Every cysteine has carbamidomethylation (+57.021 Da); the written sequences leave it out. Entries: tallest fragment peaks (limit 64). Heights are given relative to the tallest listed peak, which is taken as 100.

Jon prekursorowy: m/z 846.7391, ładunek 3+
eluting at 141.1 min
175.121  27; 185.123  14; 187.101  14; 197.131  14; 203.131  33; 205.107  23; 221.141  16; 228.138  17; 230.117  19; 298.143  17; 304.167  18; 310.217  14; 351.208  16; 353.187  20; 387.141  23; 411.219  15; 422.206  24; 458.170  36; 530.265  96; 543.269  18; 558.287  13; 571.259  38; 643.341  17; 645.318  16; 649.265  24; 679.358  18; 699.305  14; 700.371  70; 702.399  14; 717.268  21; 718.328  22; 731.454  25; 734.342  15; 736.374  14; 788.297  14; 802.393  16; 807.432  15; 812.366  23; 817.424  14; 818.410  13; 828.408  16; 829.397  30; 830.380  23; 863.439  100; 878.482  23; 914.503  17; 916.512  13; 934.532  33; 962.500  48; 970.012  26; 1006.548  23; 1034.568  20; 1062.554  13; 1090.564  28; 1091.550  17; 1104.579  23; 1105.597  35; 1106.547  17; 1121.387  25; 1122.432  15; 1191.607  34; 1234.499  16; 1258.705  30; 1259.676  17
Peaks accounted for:
* 175.121 = y1
* 304.167 = y2
* 530.265 = y4
* 643.341 = y5
* 700.371 = y6
* 863.439 = y7
* 962.500 = y8
* 1090.564 = y9
* 1191.607 = y10
* 1121.387 = b9
* 1234.499 = b10
Likeliest peptide: EEACNMAWELLTQVYGIPEER - 99%
Formula: C110H168N28O37S2
Monoisotopic mass: 2537.1567 Da
Precursor error: +15.3 ppm
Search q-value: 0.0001
Protein: Alanine--tRNA ligase, mitochondrial (AARS2, Q5JTZ9)
Residues: 146-166
Protein's organism: Homo sapiens
Neutral mass: 2537.195 Da
Order taken from the database: E1-E9, P18-E19

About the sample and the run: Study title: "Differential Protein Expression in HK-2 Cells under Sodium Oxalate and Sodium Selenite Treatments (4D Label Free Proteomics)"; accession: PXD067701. Species of origin: Homo sapiens. Experimental condition: strain: HK-2; material: cells. Protease: trypsin. MS/MS on Q Exactive, fragmentation by HCD.